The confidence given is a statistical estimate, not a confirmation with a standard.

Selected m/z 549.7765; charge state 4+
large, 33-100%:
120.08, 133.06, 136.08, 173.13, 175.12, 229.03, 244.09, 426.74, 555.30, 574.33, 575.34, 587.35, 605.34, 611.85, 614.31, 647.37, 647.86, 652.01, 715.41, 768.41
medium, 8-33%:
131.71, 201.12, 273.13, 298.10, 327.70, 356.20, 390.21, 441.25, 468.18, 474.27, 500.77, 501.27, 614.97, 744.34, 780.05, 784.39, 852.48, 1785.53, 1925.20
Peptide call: DQIDSQHYPIFHQLEAVR, probability 90%
Mods: none | Molecular formula: C98H146N28O30 | Calculated monoisotopic mass: 2195.0760 Da | Error: +0.4 ppm | Intensity explained: 29% | Bonds covered: 7 of 17 | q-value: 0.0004 | Protein: Phenylalanine--tRNA ligase, mitochondrial (FARS2, O95363) | Position in protein: 181-198 | Protein's organism: Homo sapiens | Observed mass: 2195.077 Da
Matched peaks: 120.08 is immonium F, 136.08 is immonium Y, 175.12 is y1, 244.09 is b2, 426.74 is y7++, 474.27 is y4, 587.35 is y5, 605.34 is y10++, 715.41 is y6, 852.48 is y7

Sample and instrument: The sample was prepared from Homo sapiens. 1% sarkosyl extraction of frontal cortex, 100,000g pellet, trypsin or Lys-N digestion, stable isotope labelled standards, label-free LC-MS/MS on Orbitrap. Experimental condition: material: frontal cortex; clinical group: Alzheimer's disease. The protein sample was treated with trypsin for digestion. Fragmentation: HCD; instrument: Orbitrap Eclipse.